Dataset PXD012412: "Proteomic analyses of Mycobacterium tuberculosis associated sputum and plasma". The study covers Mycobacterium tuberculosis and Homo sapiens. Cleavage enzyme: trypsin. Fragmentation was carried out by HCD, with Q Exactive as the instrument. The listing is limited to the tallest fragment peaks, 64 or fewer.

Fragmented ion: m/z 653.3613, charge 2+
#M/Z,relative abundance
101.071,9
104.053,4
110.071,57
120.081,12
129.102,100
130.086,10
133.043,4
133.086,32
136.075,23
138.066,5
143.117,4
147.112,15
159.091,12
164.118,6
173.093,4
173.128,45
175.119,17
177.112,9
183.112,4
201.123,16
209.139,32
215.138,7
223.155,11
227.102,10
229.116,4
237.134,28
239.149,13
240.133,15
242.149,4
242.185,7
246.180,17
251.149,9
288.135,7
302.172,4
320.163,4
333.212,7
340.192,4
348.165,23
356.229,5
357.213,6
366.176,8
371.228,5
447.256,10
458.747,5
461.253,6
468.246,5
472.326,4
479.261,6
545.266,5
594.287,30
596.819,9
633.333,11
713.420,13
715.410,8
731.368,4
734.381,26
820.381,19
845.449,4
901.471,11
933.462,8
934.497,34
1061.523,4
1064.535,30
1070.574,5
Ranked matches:
1. LKYE[Carbamidomethyl]NELALR, toss-up
What each peak is: 136.08: imm. Y, 175.12: y1+, 242.19: b2+, 472.33: y4+, 596.82: y9++, 715.41: y6+, 901.47: y7+, 1064.54: y8+